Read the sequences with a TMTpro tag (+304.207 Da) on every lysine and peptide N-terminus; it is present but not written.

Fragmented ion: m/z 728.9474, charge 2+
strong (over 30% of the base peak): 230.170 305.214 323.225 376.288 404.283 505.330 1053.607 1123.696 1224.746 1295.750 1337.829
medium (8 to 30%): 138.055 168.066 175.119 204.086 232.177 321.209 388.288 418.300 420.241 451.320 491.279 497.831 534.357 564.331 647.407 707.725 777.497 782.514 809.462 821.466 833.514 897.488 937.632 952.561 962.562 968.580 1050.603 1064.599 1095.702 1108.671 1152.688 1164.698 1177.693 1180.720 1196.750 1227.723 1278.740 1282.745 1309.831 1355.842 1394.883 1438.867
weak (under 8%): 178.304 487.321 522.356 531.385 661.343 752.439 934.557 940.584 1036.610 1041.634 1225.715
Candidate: VTKGETLT
Probability: 0.98
Chemical formula: C52[13C]14H115N11[15N]4O20
Theoretical neutral mass: 1455.8794 Da
Share of listed intensity explained: 45%
Backbone bonds with an ion: 7 of 7
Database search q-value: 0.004
From protein: Protein BRICK1 (Brk1, Q91VR8)
Protein positions: 68-75
Species: Mus musculus
Measured neutral mass: 1455.880 Da
Peak identities: 305.214 = cleaved tag, 376.288 = a1, 404.283 = b1, 487.321 = b2-H2O, 497.831 = b4++, 505.330 = b2, 934.557 = y6-H2O, 937.632 = b3, 952.561 = y6, 1053.607 = y7, 1095.702 = a5, 1123.696 = b5, 1196.750 = a6, 1224.746 = b6, 1309.831 = a7, 1337.829 = b7

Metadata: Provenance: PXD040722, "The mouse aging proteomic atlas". Species of origin: Mus musculus. Sample details: strain: C57BL/6J; genotype: wild type; mixed in run: ages 6, 15, 24 and 30 months. The proteins were cleaved with trypsin. The spectra were recorded on Orbitrap Fusion Lumos.